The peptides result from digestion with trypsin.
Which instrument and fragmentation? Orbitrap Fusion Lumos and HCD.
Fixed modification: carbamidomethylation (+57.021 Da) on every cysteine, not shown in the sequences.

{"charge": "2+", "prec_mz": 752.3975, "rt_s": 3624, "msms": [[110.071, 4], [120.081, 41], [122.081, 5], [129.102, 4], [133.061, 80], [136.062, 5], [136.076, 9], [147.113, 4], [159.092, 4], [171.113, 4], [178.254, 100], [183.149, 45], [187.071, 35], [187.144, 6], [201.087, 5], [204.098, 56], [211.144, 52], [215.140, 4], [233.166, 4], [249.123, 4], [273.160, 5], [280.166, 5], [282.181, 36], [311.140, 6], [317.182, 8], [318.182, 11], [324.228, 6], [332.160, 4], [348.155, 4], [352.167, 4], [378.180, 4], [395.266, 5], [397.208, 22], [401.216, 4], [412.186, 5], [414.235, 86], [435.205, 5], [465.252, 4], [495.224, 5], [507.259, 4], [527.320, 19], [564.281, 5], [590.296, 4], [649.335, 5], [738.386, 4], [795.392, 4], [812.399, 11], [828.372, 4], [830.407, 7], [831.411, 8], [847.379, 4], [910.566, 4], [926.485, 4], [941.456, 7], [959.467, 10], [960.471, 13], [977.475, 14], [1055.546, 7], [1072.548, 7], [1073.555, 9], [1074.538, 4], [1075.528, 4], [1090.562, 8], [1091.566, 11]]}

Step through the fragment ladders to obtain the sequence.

A precursor at m/z 752.3975 with charge 2+ means a neutral mass of 1502.780 Da.

With water plus a proton (19.018) as the starting point, the y ladder from the C-terminus reads:
y1 133.061: +114.043 = N
y2 204.098: +71.037 = A
y3 317.182: +113.084 = L/I
y4 414.235: +97.053 = P
y5 527.320: +113.085 = L/I
From the final y ion to the full peptide (MH+): 976.47 = a stretch that the mass alone does not identify

b ions, from the N-terminus, starting at a proton (1.007):
b2 171.113: +170.106 = maybe A + V, or G + L/I; order not shown
b3 318.182: +147.069 = F
b4 465.252: +147.070 = F
b(n) 830.407: +365.155 = a stretch that the mass alone does not identify
b(n) 977.475: +147.068 = F
b(n) 1090.562: +113.087 = L/I

These steps get as far as [gap 170.106]FF[gap 365.155]FLPLAN, leaving the gaps open. Leu and Ile weigh the same, so both are written L.

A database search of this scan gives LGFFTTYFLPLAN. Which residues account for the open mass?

170.106: LG, 170.106 by calculation
365.155: TTY, 365.159 by calculation
Calculated mass 1502.781 Da; observed 1502.780 Da.

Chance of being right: 99%
Ions assigned: 414.235 [y4], 133.061 [y1], 204.098 [y2], 211.144 [internal LP], 183.149 [internal LP-CO], 120.081 [immonium F], 282.181 [internal PLA], 187.071 [y2-NH3], 397.208 [y4-NH3], 527.320 [y5], 977.475 [b8], 1091.566 [b9+i], 812.399 [b7-H2O], 318.182 [b3], 959.467 [b8-H2O], 1073.555 [b9-H2O+i], 136.076 [immonium Y], 1090.562 [b9], 317.182 [y3], 1072.548 [b9-H2O], 830.407 [b7], 324.228 [internal LPL], 311.140 [internal YF], 412.186 [internal TYF], 649.335 [b6-H2O], 395.266 [internal LPLA], 465.252 [b4], 171.113 [b2], 352.167 [internal GFF], 249.123 [internal FT]